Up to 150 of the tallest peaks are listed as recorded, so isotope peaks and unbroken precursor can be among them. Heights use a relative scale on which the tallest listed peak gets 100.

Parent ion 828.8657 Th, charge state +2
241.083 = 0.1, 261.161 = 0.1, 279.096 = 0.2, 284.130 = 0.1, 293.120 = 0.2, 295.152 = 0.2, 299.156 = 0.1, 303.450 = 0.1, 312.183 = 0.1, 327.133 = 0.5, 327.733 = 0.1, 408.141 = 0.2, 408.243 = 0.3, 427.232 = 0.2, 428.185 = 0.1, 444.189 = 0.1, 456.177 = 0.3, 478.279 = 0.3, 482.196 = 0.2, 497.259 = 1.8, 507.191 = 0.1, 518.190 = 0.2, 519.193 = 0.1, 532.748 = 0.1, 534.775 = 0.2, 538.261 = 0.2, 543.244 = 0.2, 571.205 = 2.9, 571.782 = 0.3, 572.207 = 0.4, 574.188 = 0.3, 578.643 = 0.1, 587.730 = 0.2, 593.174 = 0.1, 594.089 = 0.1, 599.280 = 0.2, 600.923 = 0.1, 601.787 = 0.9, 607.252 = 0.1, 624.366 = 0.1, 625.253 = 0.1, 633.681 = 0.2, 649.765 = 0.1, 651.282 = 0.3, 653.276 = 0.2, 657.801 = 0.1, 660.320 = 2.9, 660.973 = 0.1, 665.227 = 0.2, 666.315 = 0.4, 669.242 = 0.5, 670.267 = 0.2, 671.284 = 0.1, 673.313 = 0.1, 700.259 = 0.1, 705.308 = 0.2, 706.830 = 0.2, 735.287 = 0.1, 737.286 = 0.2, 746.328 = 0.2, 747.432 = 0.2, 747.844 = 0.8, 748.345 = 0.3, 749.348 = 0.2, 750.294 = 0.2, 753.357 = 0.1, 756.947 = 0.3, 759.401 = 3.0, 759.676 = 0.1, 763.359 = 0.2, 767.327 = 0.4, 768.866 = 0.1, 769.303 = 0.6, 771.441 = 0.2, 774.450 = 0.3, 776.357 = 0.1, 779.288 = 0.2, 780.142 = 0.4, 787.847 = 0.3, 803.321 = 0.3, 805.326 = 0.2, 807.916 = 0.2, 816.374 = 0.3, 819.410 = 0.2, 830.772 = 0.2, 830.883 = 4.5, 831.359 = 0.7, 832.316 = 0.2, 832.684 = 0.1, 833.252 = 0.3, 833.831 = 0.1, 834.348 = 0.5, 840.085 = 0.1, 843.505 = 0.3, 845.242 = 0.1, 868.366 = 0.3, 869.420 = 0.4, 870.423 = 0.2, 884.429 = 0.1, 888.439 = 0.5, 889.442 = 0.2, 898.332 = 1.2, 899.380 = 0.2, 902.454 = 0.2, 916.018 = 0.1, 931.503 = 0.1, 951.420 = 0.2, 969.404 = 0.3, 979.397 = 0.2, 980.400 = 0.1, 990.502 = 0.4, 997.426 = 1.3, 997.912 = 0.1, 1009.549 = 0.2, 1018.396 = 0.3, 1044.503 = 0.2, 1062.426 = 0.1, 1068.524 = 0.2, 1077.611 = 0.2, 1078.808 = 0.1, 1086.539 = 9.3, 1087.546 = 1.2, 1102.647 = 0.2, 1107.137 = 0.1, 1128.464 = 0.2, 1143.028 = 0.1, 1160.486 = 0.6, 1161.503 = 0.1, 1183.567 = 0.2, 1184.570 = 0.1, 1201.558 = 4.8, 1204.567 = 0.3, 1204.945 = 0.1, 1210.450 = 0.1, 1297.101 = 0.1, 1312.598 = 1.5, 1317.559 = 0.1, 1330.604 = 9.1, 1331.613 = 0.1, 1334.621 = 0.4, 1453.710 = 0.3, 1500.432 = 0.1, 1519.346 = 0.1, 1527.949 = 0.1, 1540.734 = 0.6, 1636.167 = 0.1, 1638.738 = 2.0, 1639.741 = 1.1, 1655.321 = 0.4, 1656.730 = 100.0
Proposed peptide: YYEDPTEVYGQHR
Match probability: 99%
Modifications: none; Formula: C74H101N19O25; Monoisotopic mass: 1655.7216 Da; Error: -2.9 ppm; Intensity explained: 82%; Cleavages seen: 8 of 12; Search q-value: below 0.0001; Order not shown by the fragments: P5-T6, G10-Q11, H12-R13
Ion assignments:
295.15,y2-17
312.18,y2
327.13,b2
408.14,YED internal
428.19,a3
456.18,b3
497.26,y4
534.78,y9-18^2
571.21,b4
572.21,b4 iso1
660.32,y5
759.40,y6
769.30,b6
888.44,y7
889.44,y7 iso1
898.33,b7
979.40,b8-18
980.40,b8-18 iso1
997.43,b8
1068.52,y9-18
1086.54,y9
1087.55,y9 iso1
1160.49,b9
1183.57,y10-18
1184.57,y10-18 iso1
1201.56,y10
1312.60,y11-18
1330.60,y11
1331.61,y11 iso1
1656.73,p

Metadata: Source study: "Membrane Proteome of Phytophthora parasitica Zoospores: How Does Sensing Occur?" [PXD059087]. The sample was obtained from Phytophthora nicotianae. The sample: material: zoospore flagella membrane fraction; time: zoospore stage; medium: V8 liquid medium, then 2% water agar for 7 days, zoospores released in water; extract: membrane-enriched (Mem-PER), SDS-PAGE gel band in-gel tryptic digest. Digestion protease: trypsin. Spectra were acquired on timsTOF Pro.